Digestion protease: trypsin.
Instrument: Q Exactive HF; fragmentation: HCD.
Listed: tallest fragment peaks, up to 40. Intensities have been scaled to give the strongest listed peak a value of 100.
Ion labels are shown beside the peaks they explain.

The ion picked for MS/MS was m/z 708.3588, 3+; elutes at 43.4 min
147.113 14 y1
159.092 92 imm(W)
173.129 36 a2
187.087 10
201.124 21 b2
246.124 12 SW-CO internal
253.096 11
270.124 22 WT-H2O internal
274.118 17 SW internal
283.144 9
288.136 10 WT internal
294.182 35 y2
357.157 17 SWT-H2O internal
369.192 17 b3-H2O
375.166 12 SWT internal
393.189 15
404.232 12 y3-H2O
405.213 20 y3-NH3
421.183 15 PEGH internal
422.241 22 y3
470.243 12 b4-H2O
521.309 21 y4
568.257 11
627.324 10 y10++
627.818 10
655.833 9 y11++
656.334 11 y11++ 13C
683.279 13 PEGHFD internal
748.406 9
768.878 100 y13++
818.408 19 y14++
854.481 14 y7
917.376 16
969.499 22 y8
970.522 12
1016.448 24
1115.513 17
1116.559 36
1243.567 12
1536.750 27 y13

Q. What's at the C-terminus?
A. K, that is, lysine.

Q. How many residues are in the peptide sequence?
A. Its length is 18 residues.

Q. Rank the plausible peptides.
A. LSWTVPEGHFDSFVVQFK (99%)

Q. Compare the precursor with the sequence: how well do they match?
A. The calculated m/z comes out at 708.3581, for an error of +1.0 ppm.